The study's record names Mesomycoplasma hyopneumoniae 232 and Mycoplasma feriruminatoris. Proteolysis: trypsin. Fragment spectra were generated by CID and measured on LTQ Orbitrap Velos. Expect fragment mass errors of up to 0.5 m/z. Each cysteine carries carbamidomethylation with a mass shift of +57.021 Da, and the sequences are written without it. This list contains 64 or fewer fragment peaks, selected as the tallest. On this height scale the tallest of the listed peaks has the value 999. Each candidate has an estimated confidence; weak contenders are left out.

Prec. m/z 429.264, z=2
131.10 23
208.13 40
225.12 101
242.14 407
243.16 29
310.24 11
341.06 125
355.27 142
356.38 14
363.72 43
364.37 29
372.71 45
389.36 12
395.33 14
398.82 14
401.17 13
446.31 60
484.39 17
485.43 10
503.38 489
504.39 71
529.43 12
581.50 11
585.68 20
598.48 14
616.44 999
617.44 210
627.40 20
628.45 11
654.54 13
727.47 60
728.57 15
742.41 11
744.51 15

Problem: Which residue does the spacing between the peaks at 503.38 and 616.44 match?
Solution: The interval measures 113.06 and matches leucine or isoleucine (L/I), residue mass 113.08.

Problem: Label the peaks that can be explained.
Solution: y4 (446.31) | y5 (503.38) | y6 (616.44) | y7(2+) (372.71) | b2 (242.14) | b3 (355.27) | y7-17 (727.47) | y7-18(2+) (363.72) | b2-17 (225.12) | b3 isotope (356.38) | y5 isotope (504.39) | y6 isotope (617.44) | y7-17 isotope (728.57)

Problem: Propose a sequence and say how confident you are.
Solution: LQIGGTLR, probability 99%

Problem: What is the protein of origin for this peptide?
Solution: CTP synthase (glutamine hydrolyzing) (pyrG, Q601V1, Mesomycoplasma hyopneumoniae), residues 426 to 433.